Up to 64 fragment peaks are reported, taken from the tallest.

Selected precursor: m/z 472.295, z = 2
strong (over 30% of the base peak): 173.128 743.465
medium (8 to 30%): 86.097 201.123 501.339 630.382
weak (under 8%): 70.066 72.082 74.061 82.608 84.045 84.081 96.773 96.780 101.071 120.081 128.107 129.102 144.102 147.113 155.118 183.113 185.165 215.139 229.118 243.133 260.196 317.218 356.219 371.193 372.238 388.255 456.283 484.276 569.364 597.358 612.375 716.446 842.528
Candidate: TVLELAGIK, firm, 99%
Mods: none
Molecular formula: C43H78N10O13
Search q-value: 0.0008
Peak labels: 72.082 immonium V; 74.061 a1; 84.045 immonium E-H2O; 84.081 immonium K-NH3; 86.097 immonium L/I; 129.102 y1-H2O; 147.113 y1; 173.128 a2; 183.113 b2-H2O; 201.123 b2; 215.139 internal LE-CO; 243.133 internal LE; 260.196 y2; 317.218 y3; 356.219 internal LEL; 371.193 internal ELAG; 372.238 y7^2; 388.255 y4; 501.339 y5; 612.375 y6-H2O; 630.382 y6; 743.465 y7; 842.528 y8

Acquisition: Sample details: organism: Synechococcus; treatment: cyanophage infection. Proteolysis was carried out with trypsin. Precursors were fragmented using HCD; instrument: Q Exactive.